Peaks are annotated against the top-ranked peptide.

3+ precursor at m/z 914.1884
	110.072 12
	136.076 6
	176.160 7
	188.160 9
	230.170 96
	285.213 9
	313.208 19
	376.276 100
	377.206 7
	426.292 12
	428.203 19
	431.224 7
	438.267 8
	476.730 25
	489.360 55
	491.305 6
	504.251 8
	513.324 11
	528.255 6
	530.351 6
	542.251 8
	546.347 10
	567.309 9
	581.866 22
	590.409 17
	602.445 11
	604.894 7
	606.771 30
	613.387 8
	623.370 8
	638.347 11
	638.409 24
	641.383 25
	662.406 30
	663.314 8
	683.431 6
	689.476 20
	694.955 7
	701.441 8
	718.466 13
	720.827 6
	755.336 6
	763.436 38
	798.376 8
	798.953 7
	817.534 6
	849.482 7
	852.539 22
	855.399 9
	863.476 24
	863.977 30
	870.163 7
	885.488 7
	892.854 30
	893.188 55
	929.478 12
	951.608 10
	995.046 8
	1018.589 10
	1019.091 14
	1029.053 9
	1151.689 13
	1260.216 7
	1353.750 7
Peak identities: 376.276: y1, 230.170: tag ion, 893.188: parent-CH4SO 3+ M+1, 489.360: y2, 892.854: parent-CH4SO 3+, 641.383: b4-CH4SO, 852.539: y5, 689.476: y4, 1019.091: y14 2+ M+1, 1151.689: y8, 426.292: b2-CH4SO, 602.445: y3, 513.324: b3-CH4SO, 1018.589: y14 2+, 951.608: y6, 1353.750: y10, 377.206: b1, 885.488: int(PLK(+229.16)DSD), 136.076: imm Y, 683.431: int(PLK(+229.16)D)
Candidate sequences:
1. (+229.16)-M(+15.99)LSQPLK(+229.16)DSDAEVYSIIK(+229.16) (very strong)
Monoisotopic mass: 2739.5337 Da; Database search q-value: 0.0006; Protein match: Serine hydroxymethyltransferase, cytosolic (Shmt1, P50431); Location: 15-32; Species: Mus musculus; Observed mass: 2739.543 Da

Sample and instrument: Sample from Mus musculus. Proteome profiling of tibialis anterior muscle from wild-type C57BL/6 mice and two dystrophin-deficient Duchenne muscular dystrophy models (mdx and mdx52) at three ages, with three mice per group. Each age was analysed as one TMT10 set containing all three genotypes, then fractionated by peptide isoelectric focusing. The proteins underwent trypsin digestion. Data were collected with HCD fragmentation on Q Exactive.